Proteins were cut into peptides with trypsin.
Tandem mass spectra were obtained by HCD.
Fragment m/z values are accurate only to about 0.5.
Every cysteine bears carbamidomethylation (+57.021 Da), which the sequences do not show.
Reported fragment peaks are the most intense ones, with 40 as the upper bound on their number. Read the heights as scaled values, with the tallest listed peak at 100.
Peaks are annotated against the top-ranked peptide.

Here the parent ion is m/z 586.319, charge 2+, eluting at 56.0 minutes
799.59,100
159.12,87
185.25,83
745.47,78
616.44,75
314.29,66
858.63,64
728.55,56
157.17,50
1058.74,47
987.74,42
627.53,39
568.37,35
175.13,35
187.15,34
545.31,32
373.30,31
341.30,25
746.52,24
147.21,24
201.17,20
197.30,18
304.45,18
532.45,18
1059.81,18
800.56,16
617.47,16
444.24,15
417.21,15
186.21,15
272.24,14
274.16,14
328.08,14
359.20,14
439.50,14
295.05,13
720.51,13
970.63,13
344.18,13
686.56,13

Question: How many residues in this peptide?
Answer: Peptide length = 10 residues.

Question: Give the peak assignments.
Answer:
ion	m/z
b2	185.25
y6	745.47
y5	616.44
b3	314.29
y7	858.63
a2 or y1-H2O	157.17
y9	1058.74
y8	987.74
b6	627.53
y1	175.13
y4	545.31
y6²⁺	373.30
y6 isotope	746.52
y2	304.45
y9 isotope	1059.81
y5 isotope	617.47
y3	417.21
y8-NH3	970.63

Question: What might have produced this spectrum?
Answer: IAEIEAQLER (0.99)

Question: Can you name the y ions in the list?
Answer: y1, y2, y3, y4, y5, y6, y7, y8 and y9.

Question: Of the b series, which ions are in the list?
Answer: b2, b3 and b6.

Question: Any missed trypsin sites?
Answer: Zero missed sites.

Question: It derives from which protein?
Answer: Transcription elongation factor GreA (greA, Q9RV68), residues 64 to 73.